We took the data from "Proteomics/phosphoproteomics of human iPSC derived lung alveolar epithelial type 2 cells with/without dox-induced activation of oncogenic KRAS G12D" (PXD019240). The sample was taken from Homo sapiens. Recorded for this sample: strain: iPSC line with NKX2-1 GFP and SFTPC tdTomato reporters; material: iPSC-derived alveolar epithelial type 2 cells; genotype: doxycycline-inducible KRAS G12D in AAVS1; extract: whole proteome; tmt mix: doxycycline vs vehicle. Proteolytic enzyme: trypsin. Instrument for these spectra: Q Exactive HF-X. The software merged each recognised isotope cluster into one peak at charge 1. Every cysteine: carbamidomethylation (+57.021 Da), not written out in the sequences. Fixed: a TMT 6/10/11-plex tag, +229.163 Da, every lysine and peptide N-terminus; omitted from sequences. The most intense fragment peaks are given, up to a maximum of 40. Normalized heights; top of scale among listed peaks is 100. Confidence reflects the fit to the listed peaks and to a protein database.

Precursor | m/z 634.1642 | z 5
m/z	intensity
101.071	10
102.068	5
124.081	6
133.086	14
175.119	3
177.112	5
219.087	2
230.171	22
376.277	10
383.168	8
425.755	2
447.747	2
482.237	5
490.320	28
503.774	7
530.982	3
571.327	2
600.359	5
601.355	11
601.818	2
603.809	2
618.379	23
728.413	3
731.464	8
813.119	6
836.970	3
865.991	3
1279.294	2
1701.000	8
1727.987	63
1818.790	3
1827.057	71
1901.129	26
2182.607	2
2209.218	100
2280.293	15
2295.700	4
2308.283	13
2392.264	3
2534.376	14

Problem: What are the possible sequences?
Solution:
- CGSKDNIKHVPGGGNVQIQNK [99%]

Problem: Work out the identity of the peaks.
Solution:
* 101.071 = imm. Q
* 230.171 = whole tag
* 376.277 = y1
* 383.168 = internal PGGGN
* 482.237 = internal PGGGNV
* 490.320 = y2
* 503.774 = b5++
* 530.982 = b8+++
* 601.355 = y3-NH3
* 618.379 = y3
* 731.464 = y4
* 1727.987 = b9
* 1827.057 = b10
* 2209.218 = b15
* 2280.293 = a16
* 2308.283 = b16

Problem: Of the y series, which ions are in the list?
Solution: y1, y2, y3 and y4.

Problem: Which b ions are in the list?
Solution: b5, b8, b9, b10, b15 and b16.